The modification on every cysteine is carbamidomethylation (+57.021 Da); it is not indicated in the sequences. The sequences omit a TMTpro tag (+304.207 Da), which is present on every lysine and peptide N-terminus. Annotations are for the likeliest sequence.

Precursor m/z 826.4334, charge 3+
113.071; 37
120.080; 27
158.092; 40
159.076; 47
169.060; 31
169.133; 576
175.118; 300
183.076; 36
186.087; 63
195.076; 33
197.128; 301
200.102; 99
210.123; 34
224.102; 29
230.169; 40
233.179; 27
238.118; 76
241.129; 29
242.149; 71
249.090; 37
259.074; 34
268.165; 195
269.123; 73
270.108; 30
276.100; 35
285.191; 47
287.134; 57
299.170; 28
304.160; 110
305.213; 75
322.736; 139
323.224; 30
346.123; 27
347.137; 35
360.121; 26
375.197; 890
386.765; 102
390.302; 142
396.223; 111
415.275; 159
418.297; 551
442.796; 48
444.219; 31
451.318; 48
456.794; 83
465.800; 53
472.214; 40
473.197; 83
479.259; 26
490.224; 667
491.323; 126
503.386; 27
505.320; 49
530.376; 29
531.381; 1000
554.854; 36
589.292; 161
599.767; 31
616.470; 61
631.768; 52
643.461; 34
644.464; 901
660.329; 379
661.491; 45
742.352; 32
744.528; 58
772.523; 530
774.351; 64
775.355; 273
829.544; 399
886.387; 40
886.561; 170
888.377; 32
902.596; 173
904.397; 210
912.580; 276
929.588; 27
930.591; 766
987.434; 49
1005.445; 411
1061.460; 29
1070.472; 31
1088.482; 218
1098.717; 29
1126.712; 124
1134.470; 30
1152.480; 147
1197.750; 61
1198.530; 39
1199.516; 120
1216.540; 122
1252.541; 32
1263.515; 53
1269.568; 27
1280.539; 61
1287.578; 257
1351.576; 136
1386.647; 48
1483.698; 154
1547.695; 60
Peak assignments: 158.09 y1-17, 159.08 internal GT, 169.13 internal PV-28, 175.12 y1, 186.09 internal QG, 197.13 internal PV, 200.10 internal AQ, 242.15 internal LQ, 249.09 internal M[Oxidation]T, 268.17 internal PVA, 276.10 internal QM[Oxidation], 287.13 y2-17, 299.17 internal LQG, 304.16 y2, 305.21 cleaved tag, 346.12 internal TED, 347.14 internal AQM[Oxidation], 375.20 y3, 390.30 a1, 396.22 internal PVAQ, 418.30 b1, 472.21 y4-18, 473.20 y4-17, 490.22 y4, 503.39 a2, 531.38 b2, 589.29 y5, 616.47 a3, 631.77 y11-18^2, 644.46 b3, 660.33 y6, 742.35 y14-64^2, 744.53 a4, 772.52 b4, 774.35 y14^2, 775.36 y7, 829.54 b5, 886.39 y8-18, 902.60 a6, 904.40 y8, 912.58 b6-18, 930.59 b6, 987.43 y9-18, 1005.45 y9, 1088.48 y10-64, 1098.72 a8, 1126.71 b8, 1134.47 y10-18, 1152.48 y10, 1197.75 b9, 1216.54 y11-64, 1263.52 y11-17, 1280.54 y11, 1287.58 y12-64, 1351.58 y12, 1386.65 y13-64, 1483.70 y14-64, 1547.70 y14
Peptide matches: {"ILLQGTPVAQM[Oxidation]TEDAVDAER": "near certain"}
Modified residues: oxidation on M11
Elemental formula: C99[13C]7H178N26[15N]2O37S
Error: -0.8 ppm
Intensity explained: 85%
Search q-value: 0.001
From protein: Complement C3 (C3, P01024)
Taxon: Homo sapiens
Observed mass: 2476.278 Da

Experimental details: Sampled organism(s): Homo sapiens. The enzyme used for digestion was trypsin. The instrument in this experiment was Orbitrap Exploris 480; ions were fragmented by HCD.